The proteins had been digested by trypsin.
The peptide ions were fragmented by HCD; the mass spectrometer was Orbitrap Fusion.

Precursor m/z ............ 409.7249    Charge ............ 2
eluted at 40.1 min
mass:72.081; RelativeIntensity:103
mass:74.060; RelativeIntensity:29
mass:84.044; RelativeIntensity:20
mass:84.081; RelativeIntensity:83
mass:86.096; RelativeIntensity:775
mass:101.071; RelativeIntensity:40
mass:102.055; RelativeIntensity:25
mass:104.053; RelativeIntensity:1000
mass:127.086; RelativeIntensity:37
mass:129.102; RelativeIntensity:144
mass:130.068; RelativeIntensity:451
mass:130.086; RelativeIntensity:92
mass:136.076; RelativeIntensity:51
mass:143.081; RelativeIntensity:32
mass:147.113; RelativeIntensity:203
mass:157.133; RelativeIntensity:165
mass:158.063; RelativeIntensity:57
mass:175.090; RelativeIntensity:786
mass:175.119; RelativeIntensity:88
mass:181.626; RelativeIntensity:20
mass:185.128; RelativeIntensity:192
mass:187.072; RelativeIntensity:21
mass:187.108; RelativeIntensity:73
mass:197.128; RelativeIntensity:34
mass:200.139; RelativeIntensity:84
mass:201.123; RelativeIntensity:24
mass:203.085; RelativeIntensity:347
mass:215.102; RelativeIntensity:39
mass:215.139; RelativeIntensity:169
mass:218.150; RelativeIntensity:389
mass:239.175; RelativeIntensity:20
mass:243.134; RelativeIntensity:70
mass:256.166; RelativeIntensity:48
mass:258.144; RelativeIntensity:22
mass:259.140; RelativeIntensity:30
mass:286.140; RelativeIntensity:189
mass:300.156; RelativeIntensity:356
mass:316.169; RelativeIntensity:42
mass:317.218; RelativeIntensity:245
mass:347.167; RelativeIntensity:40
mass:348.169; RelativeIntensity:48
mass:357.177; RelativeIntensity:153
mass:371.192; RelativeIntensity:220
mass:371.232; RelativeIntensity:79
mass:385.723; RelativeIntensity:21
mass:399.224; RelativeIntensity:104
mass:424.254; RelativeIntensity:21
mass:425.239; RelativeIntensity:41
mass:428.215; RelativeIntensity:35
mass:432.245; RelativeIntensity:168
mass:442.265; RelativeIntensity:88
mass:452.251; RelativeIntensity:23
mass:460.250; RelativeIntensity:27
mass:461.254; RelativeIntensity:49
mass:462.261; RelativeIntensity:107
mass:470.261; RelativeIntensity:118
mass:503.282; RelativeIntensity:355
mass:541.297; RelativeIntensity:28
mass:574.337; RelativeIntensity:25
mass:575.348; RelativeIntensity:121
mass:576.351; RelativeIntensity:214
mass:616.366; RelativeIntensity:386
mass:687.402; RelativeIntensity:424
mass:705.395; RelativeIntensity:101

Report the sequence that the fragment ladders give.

A precursor at m/z 409.7249 with charge 2+ means a neutral mass of 817.435 Da.

The y series goes from the C-terminus, and its starting value is water plus a proton (19.018):
y1 147.113: +128.095 = K
y2 218.150: +71.037 = A
y3 317.218: +99.068 = V
y4 432.245: +115.027 = D
y5 503.282: +71.037 = A
y6 616.366: +113.084 = L/I
y7 687.402: +71.036 = A
The whole peptide (MH+) lies 131.04 above the last y ion, matching M

With a proton (1.007) as the starting point, the b ladder from the N-terminus reads:
b2 203.085: +202.078 = maybe A + M, or C + V, or D + S, or T + T; order not shown
b3 316.169: +113.084 = L/I

For the matched peptide, MALADVAK, the calculated mass is 817.437 Da. The mass differences alone cannot distinguish L from I.

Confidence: almost certain, 99%
Explained peaks: 104.053 imm M; 175.090 a2; 86.096 imm L/I; 687.402 y7; 218.150 y2; 616.366 y6; 300.156 int LAD; 503.282 y5; 203.085 b2; 317.218 y3; 371.192 int ALAD; 147.113 y1; 185.128 int AL; 286.140 int ADV; 432.245 y4; 157.133 int AL-CO; 357.177 int ADVA; 129.102 y1-H2O; 399.224 int LADV; 72.081 imm V; 130.086 y1-NH3; 200.139 y2-H2O; 84.081 imm K-NH3; 187.108 int DV-CO; 256.166 int ALA; 316.169 b3; 215.102 int DV; 201.123 y2-NH3; 187.072 int AD